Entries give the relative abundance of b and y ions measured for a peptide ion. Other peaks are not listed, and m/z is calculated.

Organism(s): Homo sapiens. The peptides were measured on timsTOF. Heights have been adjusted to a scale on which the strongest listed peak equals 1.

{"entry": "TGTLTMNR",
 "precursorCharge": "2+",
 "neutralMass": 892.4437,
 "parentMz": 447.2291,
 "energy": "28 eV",
 "mz_values": [373.208, 420.202, 474.256, 521.250, 634.334, 735.382, 792.403],
 "intensity_values": [0.119, 0.244, 0.511, 0.381, 1.000, 0.307, 0.131],
 "assignment": ["b4", "y3", "b5", "y4", "y5", "y6", "y7"]}

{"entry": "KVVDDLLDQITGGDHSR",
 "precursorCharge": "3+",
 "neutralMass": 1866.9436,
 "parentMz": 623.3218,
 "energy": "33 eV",
 "mz_values": [314.644, 365.167, 399.210, 421.709, 485.739, 557.293, 571.258, 628.280, 649.354, 656.336, 670.377, 713.850, 729.327, 783.461, 820.897, 842.411, 898.488, 970.470, 1026.547, 1198.581],
 "intensity_values": [0.246, 0.394, 0.026, 0.270, 0.197, 0.238, 0.139, 0.484, 0.142, 0.333, 0.412, 0.267, 1.000, 0.174, 0.186, 0.197, 0.186, 0.096, 0.186, 0.067],
 "assignment": ["y6^2", "y7^2", "y3", "y8^2", "y9^2", "b5", "y5", "y6", "b12^2", "y12^2", "b6", "y13^2", "y7", "b7", "y15^2", "y8", "b8", "y9", "b9", "y11"]}

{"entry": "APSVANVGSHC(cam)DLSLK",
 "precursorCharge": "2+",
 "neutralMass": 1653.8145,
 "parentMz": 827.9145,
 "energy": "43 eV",
 "mz_values": [347.229, 355.198, 426.235, 460.313, 540.278, 639.346, 735.371, 872.429, 959.461, 1016.483, 1080.489, 1115.551, 1195.516, 1229.594, 1300.631, 1395.632],
 "intensity_values": [1.000, 0.413, 0.492, 0.897, 0.643, 0.444, 0.389, 0.532, 0.476, 0.793, 0.754, 0.460, 0.754, 0.437, 0.254, 0.278],
 "assignment": ["y3", "b4", "b5", "y4", "b6", "b7", "y6", "y7", "y8", "y9", "b11", "y10", "b12", "y11", "y12", "b14"]}

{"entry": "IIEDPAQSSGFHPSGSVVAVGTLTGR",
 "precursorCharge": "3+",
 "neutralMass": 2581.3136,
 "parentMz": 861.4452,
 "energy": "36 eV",
 "mz_values": [356.218, 446.272, 471.245, 604.341, 703.410, 719.394, 767.393, 774.447, 855.410, 864.955, 873.515, 908.471, 941.457, 1008.019, 1056.545, 1114.059, 1178.580, 1203.669, 1235.122, 1300.722],
 "intensity_values": [0.430, 0.585, 0.808, 1.000, 0.385, 0.489, 0.489, 0.800, 0.370, 0.481, 0.637, 0.578, 0.481, 0.156, 0.800, 0.141, 0.467, 0.230, 0.578, 0.422],
 "assignment": ["b3", "y4", "b4", "y6", "y7", "y15^2", "b7", "y8", "b17^2", "y18^2", "y9", "y19^2", "b9", "y21^2", "y22^2", "y23^2", "y24^2", "y13", "y25^2", "y14"]}

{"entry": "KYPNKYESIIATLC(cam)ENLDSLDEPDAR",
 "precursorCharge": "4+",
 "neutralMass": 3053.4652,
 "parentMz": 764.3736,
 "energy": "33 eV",
 "mz_values": [458.236, 562.293, 587.278, 654.353, 702.305, 704.877, 761.419, 794.420, 815.389, 841.435, 902.421, 923.462, 962.977, 1017.448, 1077.033, 1130.532],
 "intensity_values": [0.601, 0.420, 0.528, 0.130, 1.000, 0.404, 0.399, 0.130, 0.694, 0.249, 0.435, 0.140, 0.394, 0.528, 0.357, 0.270],
 "assignment": ["y4", "b9^2", "y5", "b11^2", "y6", "b12^2", "b13^2", "b6", "y7", "b14^2", "y8", "b7", "b16^2", "y9", "b18^2", "y10"]}